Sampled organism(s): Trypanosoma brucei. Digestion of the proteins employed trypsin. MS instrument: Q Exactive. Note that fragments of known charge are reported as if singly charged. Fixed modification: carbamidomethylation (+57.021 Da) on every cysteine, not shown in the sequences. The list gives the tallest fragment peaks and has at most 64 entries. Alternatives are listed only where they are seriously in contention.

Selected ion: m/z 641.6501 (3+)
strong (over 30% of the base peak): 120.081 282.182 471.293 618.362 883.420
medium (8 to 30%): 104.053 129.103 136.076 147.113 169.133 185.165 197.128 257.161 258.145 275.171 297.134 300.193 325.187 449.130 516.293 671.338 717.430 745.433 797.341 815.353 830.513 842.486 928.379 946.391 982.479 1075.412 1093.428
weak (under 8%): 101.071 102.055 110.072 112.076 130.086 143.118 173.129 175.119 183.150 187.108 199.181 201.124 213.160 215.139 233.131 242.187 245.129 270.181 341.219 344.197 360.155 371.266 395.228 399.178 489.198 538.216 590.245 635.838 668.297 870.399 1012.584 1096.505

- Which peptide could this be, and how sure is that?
  EGDLRDEMM(ox)LVFPVQK
Probability: 99%

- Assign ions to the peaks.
  101.071 immonium Q, 102.055 a1, 104.053 immonium M, 120.081 immonium F, 129.103 y1-H2O, 130.086 y1-NH3, 147.113 y1, 169.133 int. PV-CO, 185.165 int. LV-CO, 197.128 int. PV, 213.160 int. LV, 245.129 int. FP, 257.161 y2-H2O, 258.145 y2-NH3, 275.171 y2, 325.187 int. PVQ, 344.197 int. VFP, 399.178 b7-H2O²⁺, 471.293 y4, 538.216 b9-H2O²⁺, 618.362 y5, 668.297 b6-H2O, 717.430 y6, 797.341 b7-H2O, 815.353 b7, 830.513 y7, 928.379 b8-H2O, 946.391 b8, 1075.412 b9-H2O, 1093.428 b9

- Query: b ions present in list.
  b7, b8 and b9.

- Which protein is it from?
  Small ribosomal subunit protein uS5 (Tb10.61.1960, Q388D3), residues 83 to 98.